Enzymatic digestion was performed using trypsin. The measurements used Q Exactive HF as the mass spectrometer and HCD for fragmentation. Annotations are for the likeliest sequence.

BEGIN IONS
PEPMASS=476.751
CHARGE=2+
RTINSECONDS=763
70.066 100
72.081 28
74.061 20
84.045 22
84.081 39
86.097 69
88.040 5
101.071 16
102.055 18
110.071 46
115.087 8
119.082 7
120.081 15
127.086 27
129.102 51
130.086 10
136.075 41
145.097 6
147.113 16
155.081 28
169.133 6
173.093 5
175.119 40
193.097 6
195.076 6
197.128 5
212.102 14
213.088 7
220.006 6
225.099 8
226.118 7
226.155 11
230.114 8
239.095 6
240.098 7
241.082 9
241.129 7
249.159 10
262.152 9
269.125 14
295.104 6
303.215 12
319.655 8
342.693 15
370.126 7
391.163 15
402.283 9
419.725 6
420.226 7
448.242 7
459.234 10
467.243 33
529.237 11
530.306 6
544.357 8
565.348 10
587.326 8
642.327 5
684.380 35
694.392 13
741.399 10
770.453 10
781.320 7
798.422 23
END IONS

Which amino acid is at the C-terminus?
Arginine, written R.

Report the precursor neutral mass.
951.487 Da = 2 × (m/z − 1.00728).

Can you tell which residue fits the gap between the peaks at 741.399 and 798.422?
Gap of 57.023 observed, consistent with residue mass 57.021 for glycine (G).

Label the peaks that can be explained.
175.12 -> y1 +R, 530.31 -> y6, 587.33 -> y7 +G, 684.38 -> y8 +P, 342.69 -> y8 2+, 741.40 -> y9 +G, 798.42 -> y10 +G, 448.24 -> y11 2+ +P, 155.08 -> b2 +GP, 212.10 -> b3 +G, 269.13 -> b4 +G, 127.09 -> a2, 241.13 -> a4, 70.07 -> Imm-P, 72.08 -> Imm-V

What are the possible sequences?
GPGGPGGAGVAR (prob. 0.99)

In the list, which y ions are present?
y1, y6, y7, y8, y9, y10 and y11.

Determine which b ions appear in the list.
b2, b3 and b4.